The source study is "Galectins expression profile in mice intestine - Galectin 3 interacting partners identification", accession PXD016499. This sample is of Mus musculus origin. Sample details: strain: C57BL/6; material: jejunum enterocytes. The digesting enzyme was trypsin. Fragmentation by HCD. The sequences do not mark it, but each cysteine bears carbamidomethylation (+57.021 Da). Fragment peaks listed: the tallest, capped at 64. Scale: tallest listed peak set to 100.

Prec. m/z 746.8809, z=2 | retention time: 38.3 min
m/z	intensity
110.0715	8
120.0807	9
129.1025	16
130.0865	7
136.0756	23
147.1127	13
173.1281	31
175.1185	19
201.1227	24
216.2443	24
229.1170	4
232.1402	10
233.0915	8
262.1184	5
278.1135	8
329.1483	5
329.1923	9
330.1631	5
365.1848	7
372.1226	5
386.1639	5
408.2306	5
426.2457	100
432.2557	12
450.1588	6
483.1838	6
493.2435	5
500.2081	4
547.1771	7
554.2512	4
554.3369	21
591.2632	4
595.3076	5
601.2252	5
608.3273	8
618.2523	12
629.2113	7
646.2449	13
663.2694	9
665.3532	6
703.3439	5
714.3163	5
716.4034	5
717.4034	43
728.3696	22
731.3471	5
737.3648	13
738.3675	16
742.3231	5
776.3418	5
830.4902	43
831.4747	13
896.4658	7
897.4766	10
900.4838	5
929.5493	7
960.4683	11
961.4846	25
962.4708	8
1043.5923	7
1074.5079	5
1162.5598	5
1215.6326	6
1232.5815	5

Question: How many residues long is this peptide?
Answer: The peptide is 13 residues long.

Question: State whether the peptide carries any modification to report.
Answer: No, nothing to report.

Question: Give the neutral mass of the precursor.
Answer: The m/z less the proton mass (1.00728), all multiplied by 2, is 1491.747 Da.

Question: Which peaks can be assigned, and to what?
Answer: 175.1185 -> y1+, 232.1402 -> y2+, 329.1923 -> y3+, 426.2457 -> y4+, 554.3369 -> y5+, 717.4034 -> y6+, 830.4902 -> y7+, 929.5493 -> y8+, 1043.5923 -> y9+, 1215.6326 -> y11+, 608.3273 -> y11++, 665.3532 -> y12++, 278.1135 -> b2+, 450.1588 -> b4+, 663.2694 -> b6+, 547.1771 -> b5-NH3+, 646.2449 -> b6-NH3+, 738.3675 -> p-NH3++, 386.1639 -> internal GDNV, 136.0756 -> immonium Y

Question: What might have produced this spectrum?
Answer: YNGDNVIYKPPGR (99%)
Further peaks fit a co-eluting peptide: FNSANEDNVTQVR, 2+, precursor 747.35. Ions: 262.1184 -> b2+, 716.4034 -> y6+, 960.4683 -> y8+, 1074.5079 -> y9+, 1232.5815 -> y11+